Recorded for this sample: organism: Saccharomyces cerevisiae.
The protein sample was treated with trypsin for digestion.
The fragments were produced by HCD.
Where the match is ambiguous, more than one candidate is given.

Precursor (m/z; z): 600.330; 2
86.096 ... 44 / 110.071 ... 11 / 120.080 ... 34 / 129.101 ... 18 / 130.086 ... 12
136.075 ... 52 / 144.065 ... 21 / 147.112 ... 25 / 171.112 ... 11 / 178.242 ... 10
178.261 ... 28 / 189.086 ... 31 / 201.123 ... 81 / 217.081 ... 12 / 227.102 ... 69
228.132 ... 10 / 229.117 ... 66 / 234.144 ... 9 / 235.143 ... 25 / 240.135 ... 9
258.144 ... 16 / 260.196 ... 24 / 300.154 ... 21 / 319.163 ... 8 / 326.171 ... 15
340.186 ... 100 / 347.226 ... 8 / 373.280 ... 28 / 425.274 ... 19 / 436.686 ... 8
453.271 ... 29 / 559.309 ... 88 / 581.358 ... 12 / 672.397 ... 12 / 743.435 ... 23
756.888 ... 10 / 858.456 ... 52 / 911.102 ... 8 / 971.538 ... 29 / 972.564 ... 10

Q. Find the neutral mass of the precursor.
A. 1198.645 Da, obtained as 2 × (m/z − 1.00728).

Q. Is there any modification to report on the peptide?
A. No, none.

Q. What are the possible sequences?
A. DLLDAIPDISK [0.99]

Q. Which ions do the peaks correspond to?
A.
y1: 147.112
y2: 234.144
y3: 347.226
y5: 559.309
y6: 672.397
y7: 743.435
y8: 858.456
y9: 971.538
b2: 229.117
y1-18: 129.101
y1-17: 130.086
a2: 201.123
int(LDA): 300.154
int(IPD): 326.171
L/I immonium: 86.096

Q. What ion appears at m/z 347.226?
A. m/z 347.226 = y3; the last 3 residues (ISK), charge 1+.

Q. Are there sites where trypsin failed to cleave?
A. No.

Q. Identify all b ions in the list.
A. b2.